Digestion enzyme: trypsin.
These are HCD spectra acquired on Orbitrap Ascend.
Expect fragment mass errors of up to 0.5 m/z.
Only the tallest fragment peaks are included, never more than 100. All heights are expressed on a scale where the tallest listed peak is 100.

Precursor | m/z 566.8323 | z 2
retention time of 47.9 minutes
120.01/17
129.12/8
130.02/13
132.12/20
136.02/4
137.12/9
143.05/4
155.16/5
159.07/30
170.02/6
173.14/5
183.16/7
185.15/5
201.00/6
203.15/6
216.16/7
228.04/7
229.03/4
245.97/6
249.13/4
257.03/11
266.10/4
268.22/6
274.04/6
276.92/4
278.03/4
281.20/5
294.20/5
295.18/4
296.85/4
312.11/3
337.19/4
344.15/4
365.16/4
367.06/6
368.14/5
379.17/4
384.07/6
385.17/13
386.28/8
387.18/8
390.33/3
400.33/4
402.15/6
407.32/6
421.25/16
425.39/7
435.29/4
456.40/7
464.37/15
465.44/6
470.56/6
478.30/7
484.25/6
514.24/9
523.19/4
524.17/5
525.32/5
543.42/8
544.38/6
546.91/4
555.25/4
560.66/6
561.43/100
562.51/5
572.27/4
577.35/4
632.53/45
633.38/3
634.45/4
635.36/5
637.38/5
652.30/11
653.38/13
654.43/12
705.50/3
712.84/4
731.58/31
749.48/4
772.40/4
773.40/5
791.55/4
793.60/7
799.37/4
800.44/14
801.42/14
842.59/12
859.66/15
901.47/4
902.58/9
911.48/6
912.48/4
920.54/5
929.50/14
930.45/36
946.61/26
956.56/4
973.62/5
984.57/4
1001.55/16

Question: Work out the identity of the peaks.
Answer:
- y1+, 155.16
- y2+, 268.22
- y4+, 464.37
- y5+, 561.43
- y6+, 632.53
- y7+, 731.58
- y8+, 859.66
- y9+, 946.61
- b3+, 402.15
- b5+, 572.27
- y1-H2O+, 137.12
- y5-H2O+, 543.42
- y8-NH3+, 842.59
- b3-NH3+, 385.17
- b4-NH3+, 484.25
- b6-NH3+, 652.30
- b7-NH3+, 749.48
- y4+ iso1, 465.44
- y5+ iso1, 562.51
- y6+ iso1, 633.38

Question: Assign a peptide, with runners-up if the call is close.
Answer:
* WSQVAPPVLK(+8) - confident

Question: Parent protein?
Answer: ER membrane protein complex subunit 1 (EMC1, Q8N766), residues 611 to 620.

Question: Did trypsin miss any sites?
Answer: None were missed.

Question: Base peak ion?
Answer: m/z 561.43 is identified as y5+, representing the last 5 residues (PPVLK), charge 1+.

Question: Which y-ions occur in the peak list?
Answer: y1, y2, y4, y5, y6, y7, y8 and y9.